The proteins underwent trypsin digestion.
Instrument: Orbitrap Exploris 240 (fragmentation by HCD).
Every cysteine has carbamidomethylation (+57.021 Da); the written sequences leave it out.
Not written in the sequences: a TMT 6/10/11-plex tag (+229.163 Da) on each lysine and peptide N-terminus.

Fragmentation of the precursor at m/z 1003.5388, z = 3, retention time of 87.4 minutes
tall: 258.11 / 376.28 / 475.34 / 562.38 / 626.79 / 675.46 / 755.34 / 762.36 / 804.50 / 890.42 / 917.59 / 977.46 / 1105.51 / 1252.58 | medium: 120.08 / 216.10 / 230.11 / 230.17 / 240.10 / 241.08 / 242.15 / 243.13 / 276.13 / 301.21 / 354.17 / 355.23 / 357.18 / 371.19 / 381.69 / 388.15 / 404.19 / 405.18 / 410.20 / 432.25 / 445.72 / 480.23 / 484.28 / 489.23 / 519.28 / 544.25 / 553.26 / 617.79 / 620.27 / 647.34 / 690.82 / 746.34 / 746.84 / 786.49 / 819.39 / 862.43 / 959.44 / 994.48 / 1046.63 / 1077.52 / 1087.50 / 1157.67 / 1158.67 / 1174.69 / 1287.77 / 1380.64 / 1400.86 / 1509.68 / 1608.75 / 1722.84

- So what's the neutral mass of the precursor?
  3007.595 Da, the result of (m/z minus 1.00728) times 3.

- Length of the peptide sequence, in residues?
  Number of residues: 23.

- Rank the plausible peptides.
  1. AMSQDGASQFQEVILQELELSVK (secure)

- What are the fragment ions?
  F immonium: 120.08
internal SQ: 216.10
internal QE-CO: 230.11
intact tag: 230.17
internal QE-H2O: 240.10
internal LQ: 242.15
internal EL: 243.13
internal QE: 258.11
internal QF: 276.13
b1: 301.21
internal ILQ: 355.23
internal QEV: 357.18
internal LQE: 371.19
y1: 376.28
internal QFQ: 404.19
internal FQE: 405.18
b2: 432.25
y2: 475.34
internal ILQE: 484.28
b3: 519.28
y3: 562.38
b4: 647.34
y4: 675.46
b5: 762.36
y5-H2O: 786.49
y5: 804.50
b6: 819.39
a7: 862.43
b7: 890.42
y6: 917.59
b8-H2O: 959.44
b8: 977.46
y7: 1046.63
a9: 1077.52
b9-H2O: 1087.50
b9: 1105.51
y8-NH3: 1157.67
y8-NH3 iso1: 1158.67
y8: 1174.69
b10: 1252.58
y9: 1287.77
b11: 1380.64
y10: 1400.86
b12: 1509.68
b13: 1608.75

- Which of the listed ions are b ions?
  b1, b2, b3, b4, b5, b6, b7, b8, b9, b10, b11, b12 and b13.

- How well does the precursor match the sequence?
  Since the calculated m/z is 1003.5387, the error works out to +0.1 ppm.

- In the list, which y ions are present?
  y1, y2, y3, y4, y5, y6, y7, y8, y9 and y10.